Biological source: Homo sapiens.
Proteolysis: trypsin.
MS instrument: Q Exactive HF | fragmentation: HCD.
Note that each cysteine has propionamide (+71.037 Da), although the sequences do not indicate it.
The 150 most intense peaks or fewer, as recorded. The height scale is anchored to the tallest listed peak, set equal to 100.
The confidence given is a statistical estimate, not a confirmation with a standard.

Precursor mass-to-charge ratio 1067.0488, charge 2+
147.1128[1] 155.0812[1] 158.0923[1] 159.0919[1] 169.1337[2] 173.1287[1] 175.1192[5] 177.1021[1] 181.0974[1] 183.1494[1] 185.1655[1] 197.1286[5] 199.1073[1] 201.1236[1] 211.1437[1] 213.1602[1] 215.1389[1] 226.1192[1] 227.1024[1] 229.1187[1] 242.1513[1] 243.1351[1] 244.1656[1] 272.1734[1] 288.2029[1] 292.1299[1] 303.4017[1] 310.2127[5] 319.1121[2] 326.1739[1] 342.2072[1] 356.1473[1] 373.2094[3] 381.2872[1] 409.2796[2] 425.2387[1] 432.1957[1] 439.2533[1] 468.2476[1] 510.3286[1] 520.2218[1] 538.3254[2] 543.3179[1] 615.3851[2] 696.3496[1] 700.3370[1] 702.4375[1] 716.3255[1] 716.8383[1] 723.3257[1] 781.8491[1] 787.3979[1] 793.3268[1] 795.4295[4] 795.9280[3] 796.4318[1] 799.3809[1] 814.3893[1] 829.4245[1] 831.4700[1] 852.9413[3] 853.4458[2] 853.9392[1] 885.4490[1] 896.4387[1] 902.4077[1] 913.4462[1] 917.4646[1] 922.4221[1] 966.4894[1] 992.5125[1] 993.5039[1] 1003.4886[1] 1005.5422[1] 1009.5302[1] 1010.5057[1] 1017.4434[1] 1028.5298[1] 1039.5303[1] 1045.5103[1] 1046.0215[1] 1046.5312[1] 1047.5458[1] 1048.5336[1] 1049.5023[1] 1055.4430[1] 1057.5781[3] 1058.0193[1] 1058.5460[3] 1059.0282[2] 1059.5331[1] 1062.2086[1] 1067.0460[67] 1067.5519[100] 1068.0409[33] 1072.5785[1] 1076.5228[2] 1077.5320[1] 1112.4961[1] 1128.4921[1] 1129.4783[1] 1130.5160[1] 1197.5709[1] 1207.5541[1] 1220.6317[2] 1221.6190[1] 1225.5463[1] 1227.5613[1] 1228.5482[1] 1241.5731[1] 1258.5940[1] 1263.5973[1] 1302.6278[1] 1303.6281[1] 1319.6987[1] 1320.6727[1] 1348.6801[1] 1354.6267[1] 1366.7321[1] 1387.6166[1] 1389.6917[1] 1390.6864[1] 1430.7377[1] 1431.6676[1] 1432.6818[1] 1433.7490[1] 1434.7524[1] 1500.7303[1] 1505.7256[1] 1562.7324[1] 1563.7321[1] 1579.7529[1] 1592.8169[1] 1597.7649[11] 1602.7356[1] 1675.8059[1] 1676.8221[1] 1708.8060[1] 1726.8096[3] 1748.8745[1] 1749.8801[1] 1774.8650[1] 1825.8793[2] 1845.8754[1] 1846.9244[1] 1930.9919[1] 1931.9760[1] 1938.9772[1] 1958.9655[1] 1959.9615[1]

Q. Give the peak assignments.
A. 175.1192 y_1, 288.2029 y_2, 702.4375 y_6, 831.4700 y_7, 1057.5781 y_9, 1220.6317 y_10, 1319.6987 y_11, 1433.7490 y_12, 795.4295 y_13²⁺, 852.9413 y_14²⁺, 917.4646 y_15²⁺, 1010.5057 y_16²⁺, 700.3370 b_5, 814.3893 b_6, 913.4462 b_7, 1076.5228 b_8, 1302.6278 b_10, 1431.6676 b_11, 716.3255 b_11²⁺, 781.8491 b_12²⁺, 1675.8059 b_13, 1774.8650 b_14, 1845.8754 b_15, 1958.9655 b_16, 158.0923 y_1-NH3, 342.2072 y_3-NH3, 896.4387 b_7-NH3, 272.1734 a_2, 1058.0193 prec-H2O²⁺, 1058.5460 prec-NH3²⁺, 1067.0460 prec²⁺, 356.1473 internal-PEE, 159.0919 immonium W, 795.9280 y_13²⁺+i, 796.4318 y_13²⁺+2i, 853.4458 y_14²⁺+i, 1067.5519 prec²⁺+i, 1077.5320 b_8+i, 1303.6281 b_10+i, 1432.6818 b_11+i, 1434.7524 y_12+i, 1676.8221 b_13+i, 1959.9615 b_16+i

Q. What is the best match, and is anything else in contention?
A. IWEDRNVYPEEMIVALR [0.99]